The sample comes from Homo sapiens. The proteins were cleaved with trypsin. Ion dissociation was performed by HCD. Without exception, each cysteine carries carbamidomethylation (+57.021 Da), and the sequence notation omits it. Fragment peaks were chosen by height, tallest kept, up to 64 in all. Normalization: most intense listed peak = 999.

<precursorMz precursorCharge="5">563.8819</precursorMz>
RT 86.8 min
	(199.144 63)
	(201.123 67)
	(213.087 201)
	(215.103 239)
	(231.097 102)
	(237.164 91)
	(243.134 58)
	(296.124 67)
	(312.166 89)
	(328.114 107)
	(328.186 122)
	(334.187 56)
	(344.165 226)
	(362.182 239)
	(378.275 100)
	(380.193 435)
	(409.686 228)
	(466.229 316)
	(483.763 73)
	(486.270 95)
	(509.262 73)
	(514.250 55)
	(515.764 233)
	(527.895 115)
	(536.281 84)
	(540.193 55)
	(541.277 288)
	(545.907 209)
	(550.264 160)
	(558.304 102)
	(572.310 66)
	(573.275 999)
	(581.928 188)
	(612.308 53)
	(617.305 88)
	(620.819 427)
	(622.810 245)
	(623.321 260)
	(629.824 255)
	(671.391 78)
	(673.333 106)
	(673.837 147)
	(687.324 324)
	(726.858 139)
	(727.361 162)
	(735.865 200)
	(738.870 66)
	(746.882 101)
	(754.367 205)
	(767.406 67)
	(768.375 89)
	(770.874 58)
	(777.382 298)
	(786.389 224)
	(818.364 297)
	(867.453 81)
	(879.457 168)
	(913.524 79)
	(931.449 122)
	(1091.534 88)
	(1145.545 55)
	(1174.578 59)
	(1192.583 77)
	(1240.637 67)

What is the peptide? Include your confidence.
{"ELHPVLKNPDDPDTVDVIMHM(ox)LDR": "99%"}

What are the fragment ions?
550.264 is y4, 687.324 is y5, 344.165 is y5++, 818.364 is y6, 409.686 is y6++, 931.449 is y7, 466.229 is y7++, 515.764 is y8++, 1145.545 is y9, 573.275 is y9++, 622.810 is y10++, 673.333 is y11++, 243.134 is b2, 380.193 is b3, 572.310 is b10++, 629.824 is b11++, 735.865 is b13++, 786.389 is b14++, 486.270 is y4-CH4SO, 623.321 is y5-CH4SO, 312.166 is y5-CH4SO++, 754.367 is y6-CH4SO, 867.453 is y7-CH4SO, 483.763 is y8-CH4SO++, 541.277 is y9-CH4SO++, 362.182 is b3-H2O, 558.304 is b5-H2O, 671.391 is b6-H2O, 913.524 is b8-H2O, 1240.637 is b11-H2O, 620.819 is b11-H2O++, 726.858 is b13-H2O++, 777.382 is b14-H2O++, 201.123 is int. TV, 213.087 is int. PD, 215.103 is int. VD, 328.114 is int. PDD, 328.186 is int. DVI, 334.187 is int. HPV, 540.193 is int. PDDPD, 673.837 is y11++ isotope, 727.361 is b13-H2O++ isotope

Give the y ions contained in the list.
y4, y5, y6, y7, y8, y9, y10 and y11.

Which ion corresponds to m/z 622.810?
You are looking at y10++ at m/z 622.810, which corresponds to the last 10 residues (VDVIMHMLDR), charge 2+.

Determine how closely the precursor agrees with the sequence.
Calculation gives m/z 563.8809, hence an error of +1.8 ppm.

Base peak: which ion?
m/z 573.275 is due to y9++, that is, the last 9 residues (DVIMHMLDR), charge 2+.